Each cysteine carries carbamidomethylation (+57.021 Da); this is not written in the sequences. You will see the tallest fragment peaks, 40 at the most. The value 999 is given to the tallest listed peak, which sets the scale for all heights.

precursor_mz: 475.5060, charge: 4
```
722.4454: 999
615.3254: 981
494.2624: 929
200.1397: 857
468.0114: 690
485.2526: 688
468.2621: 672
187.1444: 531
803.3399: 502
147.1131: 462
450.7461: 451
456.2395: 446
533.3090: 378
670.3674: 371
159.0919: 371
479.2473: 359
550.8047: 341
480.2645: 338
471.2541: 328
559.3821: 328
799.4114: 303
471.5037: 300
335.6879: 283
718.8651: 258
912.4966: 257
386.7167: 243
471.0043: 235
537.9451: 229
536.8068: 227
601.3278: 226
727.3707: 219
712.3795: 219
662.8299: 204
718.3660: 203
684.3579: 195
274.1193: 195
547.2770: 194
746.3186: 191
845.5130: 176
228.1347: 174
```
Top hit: [+43.0058]-RRMTIAQSLEHSWIK (low)
Ions assigned: 147.1131 -> y1, 159.0919 -> immonium W, 274.1193 -> internal SW, 335.6879 -> y5²⁺, 386.7167 -> b6²⁺, 450.7461 -> b7²⁺, 456.2395 -> b11³⁺, 471.0043 -> prec-H2O⁴⁺, 471.2541 -> prec-NH3⁴⁺, 471.5037 -> prec-NH3⁴⁺ M+1, 485.2526 -> b12³⁺, 494.2624 -> b8²⁺, 533.3090 -> y4, 547.2770 -> b13³⁺, 550.8047 -> b9²⁺, 615.3254 -> b10²⁺, 670.3674 -> y5, 684.3579 -> b5-NH3, 718.3660 -> b12-H2O²⁺, 718.8651 -> b12-NH3²⁺, 727.3707 -> b12²⁺, 799.4114 -> y6, 912.4966 -> y7

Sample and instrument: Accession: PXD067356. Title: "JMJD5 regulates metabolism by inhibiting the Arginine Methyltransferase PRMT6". The study covers Homo sapiens and Mus musculus. Proteins were digested with trypsin. Spectra from Orbitrap Fusion Lumos, fragmentation method HCD.